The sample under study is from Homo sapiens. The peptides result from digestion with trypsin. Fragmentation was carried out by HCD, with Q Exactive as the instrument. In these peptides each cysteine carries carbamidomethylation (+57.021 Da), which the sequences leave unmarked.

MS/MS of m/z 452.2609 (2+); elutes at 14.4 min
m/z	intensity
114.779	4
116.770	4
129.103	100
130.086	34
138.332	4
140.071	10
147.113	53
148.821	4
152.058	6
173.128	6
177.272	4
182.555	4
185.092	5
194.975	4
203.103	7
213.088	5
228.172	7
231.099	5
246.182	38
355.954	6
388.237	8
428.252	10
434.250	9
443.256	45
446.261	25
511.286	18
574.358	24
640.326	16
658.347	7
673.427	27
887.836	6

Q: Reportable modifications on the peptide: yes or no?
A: Modifications to report: none.

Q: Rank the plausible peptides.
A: ETVKAEVK (firm)

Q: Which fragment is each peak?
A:
* 147.11 = y1
* 246.18 = y2
* 446.26 = y4
* 574.36 = y5
* 673.43 = y6
* 231.10 = b2
* 658.35 = b6
* 129.10 = y1-H2O
* 130.09 = y1-NH3
* 228.17 = y2-H2O
* 428.25 = y4-H2O
* 213.09 = b2-H2O
* 511.29 = b5-H2O
* 640.33 = b6-H2O
* 203.10 = a2
* 443.26 = parent-H2O++